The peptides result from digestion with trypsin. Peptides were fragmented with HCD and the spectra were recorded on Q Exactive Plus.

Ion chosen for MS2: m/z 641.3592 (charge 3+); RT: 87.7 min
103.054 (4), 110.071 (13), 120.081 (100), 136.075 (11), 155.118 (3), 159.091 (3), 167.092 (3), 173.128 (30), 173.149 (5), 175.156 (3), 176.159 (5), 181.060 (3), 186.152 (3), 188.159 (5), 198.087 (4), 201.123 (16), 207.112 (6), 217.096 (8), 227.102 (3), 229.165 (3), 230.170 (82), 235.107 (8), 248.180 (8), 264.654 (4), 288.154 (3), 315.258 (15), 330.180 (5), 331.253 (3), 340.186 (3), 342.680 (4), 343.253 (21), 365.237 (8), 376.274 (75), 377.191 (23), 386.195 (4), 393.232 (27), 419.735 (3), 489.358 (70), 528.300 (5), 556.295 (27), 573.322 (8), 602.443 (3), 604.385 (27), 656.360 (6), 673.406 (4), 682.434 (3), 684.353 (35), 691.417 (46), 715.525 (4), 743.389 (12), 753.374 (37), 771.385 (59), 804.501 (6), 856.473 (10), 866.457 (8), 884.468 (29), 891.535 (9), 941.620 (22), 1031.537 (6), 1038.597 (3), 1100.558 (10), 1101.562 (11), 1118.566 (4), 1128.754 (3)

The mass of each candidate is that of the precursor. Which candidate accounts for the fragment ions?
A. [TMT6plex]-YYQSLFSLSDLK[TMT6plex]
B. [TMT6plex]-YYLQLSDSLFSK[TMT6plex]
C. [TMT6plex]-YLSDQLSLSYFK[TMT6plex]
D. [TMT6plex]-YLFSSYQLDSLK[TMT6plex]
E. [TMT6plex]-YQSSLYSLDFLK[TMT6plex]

Option A, [TMT6plex]-YYQSLFSLSDLK[TMT6plex].

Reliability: high
Ions assigned: 120.081 Imm-F, 136.075 Imm-Y, 173.128 internal-SL-CO, 201.123 internal-SL, 207.112 internal-FS-CO, 217.096 internal-FS-H2O, 230.170 intact tag, 235.107 internal-FS, 288.154 internal-SLS, 365.237 a(1), 376.274 y(1), 393.232 b(1), 489.358 y(2), 528.300 a(2), 556.295 b(2), 604.385 y(3), 656.360 a(3), 673.406 y(4)-H2O, 684.353 b(3), 691.417 y(4), 743.389 a(4), 753.374 b(4)-H2O, 771.385 b(4), 804.501 y(5), 856.473 a(5), 866.457 b(5)-H2O, 884.468 b(5), 891.535 y(6), 1031.537 b(6), 1038.597 y(7), 1100.558 b(7)-H2O, 1101.562 b(7)-H2O 13C, 1118.566 b(7)